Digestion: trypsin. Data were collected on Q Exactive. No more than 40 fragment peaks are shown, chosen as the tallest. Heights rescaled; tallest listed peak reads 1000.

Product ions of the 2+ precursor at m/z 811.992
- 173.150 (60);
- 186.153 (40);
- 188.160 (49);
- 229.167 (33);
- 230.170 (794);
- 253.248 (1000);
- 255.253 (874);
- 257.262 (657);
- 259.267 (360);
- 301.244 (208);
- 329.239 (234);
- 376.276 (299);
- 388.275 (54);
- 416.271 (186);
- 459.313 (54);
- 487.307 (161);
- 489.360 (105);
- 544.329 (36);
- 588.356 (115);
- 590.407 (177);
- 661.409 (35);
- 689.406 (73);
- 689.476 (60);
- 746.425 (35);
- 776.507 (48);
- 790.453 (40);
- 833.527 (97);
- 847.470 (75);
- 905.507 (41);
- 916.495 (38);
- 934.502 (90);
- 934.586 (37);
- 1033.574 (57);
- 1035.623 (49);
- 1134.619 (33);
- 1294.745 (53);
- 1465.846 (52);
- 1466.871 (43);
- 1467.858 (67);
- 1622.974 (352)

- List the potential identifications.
  - [TMT6plex]-VSATTTGSVTLK[TMT6plex]: 0.99

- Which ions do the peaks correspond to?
  230.170 [cleaved tag]; 301.244 [a1]; 329.239 [b1]; 376.276 [y1]; 388.275 [a2]; 416.271 [b2]; 459.313 [a3]; 487.307 [b3]; 489.360 [y2]; 588.356 [b4]; 590.407 [y3]; 661.409 [a5]; 689.406 [b5]; 689.476 [y4]; 776.507 [y5]; 790.453 [b6]; 833.527 [y6]; 847.470 [b7]; 916.495 [b8-H2O]; 934.502 [b8]; 934.586 [y7]; 1033.574 [b9]; 1035.623 [y8]; 1134.619 [b10]; 1294.745 [y11]; 1622.974 [prec]

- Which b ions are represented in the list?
  b1, b2, b3, b4, b5, b6, b7, b8, b9 and b10.

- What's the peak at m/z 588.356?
  The signal at m/z 588.356 is annotated b4: the first 4 residues (VSAT), charge 1+.

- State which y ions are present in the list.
  y1, y2, y3, y4, y5, y6, y7, y8 and y11.